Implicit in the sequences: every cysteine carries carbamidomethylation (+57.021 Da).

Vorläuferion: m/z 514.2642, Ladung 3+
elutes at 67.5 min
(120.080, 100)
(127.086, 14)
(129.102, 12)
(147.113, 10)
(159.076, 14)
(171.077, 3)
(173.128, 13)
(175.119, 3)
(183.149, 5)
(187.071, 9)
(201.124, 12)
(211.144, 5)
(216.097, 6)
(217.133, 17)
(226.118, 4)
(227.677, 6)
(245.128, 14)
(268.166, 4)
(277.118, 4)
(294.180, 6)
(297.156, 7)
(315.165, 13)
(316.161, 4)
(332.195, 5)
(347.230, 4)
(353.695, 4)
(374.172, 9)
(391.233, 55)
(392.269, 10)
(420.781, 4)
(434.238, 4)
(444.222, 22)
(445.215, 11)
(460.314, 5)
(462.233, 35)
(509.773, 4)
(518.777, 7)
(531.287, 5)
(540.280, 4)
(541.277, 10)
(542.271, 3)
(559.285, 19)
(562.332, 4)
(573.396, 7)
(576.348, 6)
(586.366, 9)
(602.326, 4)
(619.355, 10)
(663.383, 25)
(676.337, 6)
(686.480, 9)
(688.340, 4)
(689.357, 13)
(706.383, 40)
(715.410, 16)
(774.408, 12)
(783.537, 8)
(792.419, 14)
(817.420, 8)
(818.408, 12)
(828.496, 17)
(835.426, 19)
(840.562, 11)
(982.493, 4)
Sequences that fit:
* QSVFPFESGK(carb)PFK: strong
Modifications: carbamylation on K10
Molecular formula: C73H105N17O20
Intensity explained: 63%
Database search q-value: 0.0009
From protein: Galectin-3 (LGALS3, P17931)
Protein positions: 187-199
Measured neutral mass: 1539.771 Da
Residues the ladder does not order: Q1-S2
Peak identities: 120.08: imm. F; 129.10: y1-H2O+; 147.11: y1+; 216.10: b2+; 217.13: int FP-CO; 245.13: int FP; 277.12: int FE; 294.18: y2+; 297.16: b3-H2O+; 315.17: b3+; 316.16: int SGK(carb); 353.70: y6++; 374.17: int PFE; 391.23: y3+; 434.24: a4+; 444.22: b4-H2O+; 462.23: b4+; 531.29: a5+; 540.28: y9++; 541.28: b5-H2O+; 559.29: b5+; 562.33: y4+; 602.33: y5-NH3+; 619.36: y5+; 688.34: b6-H2O+; 689.36: y6-NH3+; 706.38: y6+; 817.42: y7-H2O+; 818.41: y7-NH3+; 835.43: y7+; 982.49: y8+

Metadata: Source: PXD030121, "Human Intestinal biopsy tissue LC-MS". The origin of the sample is Homo sapiens. Sample details: material: colon biopsy tissue; clinical group: severe ulcerative colitis; treatment: none (no infliximab history). Enzyme: trypsin. Measured on Orbitrap Exploris 480 (HCD).